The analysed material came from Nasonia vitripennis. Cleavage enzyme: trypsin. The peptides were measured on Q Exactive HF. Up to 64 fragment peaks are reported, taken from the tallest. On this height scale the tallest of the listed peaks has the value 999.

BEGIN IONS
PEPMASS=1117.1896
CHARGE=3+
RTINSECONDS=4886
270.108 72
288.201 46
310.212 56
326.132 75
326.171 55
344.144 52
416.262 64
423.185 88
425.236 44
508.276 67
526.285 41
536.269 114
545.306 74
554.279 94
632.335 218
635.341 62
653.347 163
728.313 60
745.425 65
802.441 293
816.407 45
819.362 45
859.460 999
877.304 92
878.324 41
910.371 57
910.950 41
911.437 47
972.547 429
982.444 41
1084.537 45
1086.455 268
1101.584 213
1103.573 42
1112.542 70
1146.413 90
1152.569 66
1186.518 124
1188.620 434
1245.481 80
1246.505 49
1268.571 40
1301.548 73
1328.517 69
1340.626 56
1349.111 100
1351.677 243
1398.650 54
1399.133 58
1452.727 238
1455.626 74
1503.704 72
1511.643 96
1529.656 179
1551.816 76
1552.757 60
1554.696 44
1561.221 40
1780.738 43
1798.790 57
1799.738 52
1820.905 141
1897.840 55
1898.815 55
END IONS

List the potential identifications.
EVDPLVYNMSHEDPGDVTYSEIGGLSEQIR
Match probability: 99%

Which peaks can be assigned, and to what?
270.108,int(DPG)
288.201,y2
310.212,int(PLV)
326.132,b3-H2O
326.171,int(DPL)
344.144,b3
416.262,y3
423.185,b4-H2O
425.236,int(VDPL)
526.285,a5
536.269,b5-H2O
545.306,y4
554.279,b5
632.335,y5
635.341,b6-H2O
653.347,b6
745.425,y6
802.441,y7
816.407,b7
859.460,y8
910.950,y17(2+)
972.547,y9
1101.584,y10
1188.620,y11
1268.571,b11-NH3
1349.111,y24(2+)
1351.677,y12
1398.650,y25(2+)
1452.727,y13
1503.704,y27(2+)
1511.643,b13-H2O
1529.656,b13
1551.816,y14
1561.221,y28(2+)
1780.738,b16-H2O
1798.790,b16
1820.905,y17
1897.840,b17

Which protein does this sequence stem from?
AAA+ ATPase domain-containing protein (100117671, A0A7M7IML9), residues 118 to 147.

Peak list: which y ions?
y2, y3, y4, y5, y6, y7, y8, y9, y10, y11, y12, y13, y14, y17, y24, y25, y27 and y28.